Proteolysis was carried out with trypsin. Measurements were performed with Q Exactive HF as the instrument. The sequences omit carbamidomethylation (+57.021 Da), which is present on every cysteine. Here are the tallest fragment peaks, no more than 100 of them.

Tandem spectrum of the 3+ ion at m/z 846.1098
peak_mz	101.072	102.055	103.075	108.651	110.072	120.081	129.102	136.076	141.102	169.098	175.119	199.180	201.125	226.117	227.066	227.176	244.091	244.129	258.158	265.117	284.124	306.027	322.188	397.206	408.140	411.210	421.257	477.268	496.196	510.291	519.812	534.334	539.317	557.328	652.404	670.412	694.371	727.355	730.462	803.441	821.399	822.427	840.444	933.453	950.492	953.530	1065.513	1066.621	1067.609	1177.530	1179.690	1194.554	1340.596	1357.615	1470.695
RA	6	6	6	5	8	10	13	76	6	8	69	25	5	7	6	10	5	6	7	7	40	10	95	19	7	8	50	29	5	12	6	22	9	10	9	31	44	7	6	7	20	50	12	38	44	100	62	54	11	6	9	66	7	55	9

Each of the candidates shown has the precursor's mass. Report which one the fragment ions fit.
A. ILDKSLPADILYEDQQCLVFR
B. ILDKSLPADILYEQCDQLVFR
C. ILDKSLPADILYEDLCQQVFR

A. Ion types: b and y; matched: 18 for A, 15 for B and 15 for C.

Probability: 0.99
Assignments:
m/z 175.12: y1
m/z 322.19: y2
m/z 421.26: y3
m/z 534.33: y4
m/z 694.37: y5
m/z 822.43: y6
m/z 950.49: y7
m/z 1065.51: y8
m/z 1194.55: y9
m/z 1357.62: y10
m/z 1470.70: y11
m/z 227.18: b2
m/z 557.33: b5
m/z 670.41: b6
m/z 953.53: b9
m/z 477.27: b9(2+)
m/z 1066.62: b10
m/z 1179.69: b11
m/z 933.45: y7-NH3
m/z 1177.53: y9-NH3
m/z 1340.60: y10-NH3
m/z 539.32: b5-H2O
m/z 652.40: b6-H2O
m/z 199.18: a2
m/z 840.44: parent-NH3(3+)
m/z 141.10: int(PA-CO)
m/z 169.10: int(PA)
m/z 201.13: int(SL)
m/z 244.09: int(DQ)
m/z 244.13: int(DK)
m/z 284.12: int(PAD)
m/z 397.21: int(LPAD)
m/z 408.14: int(YED)
m/z 510.29: int(PADIL)
m/z 101.07: immonium Q
m/z 102.06: immonium E
m/z 120.08: immonium F
m/z 136.08: immonium Y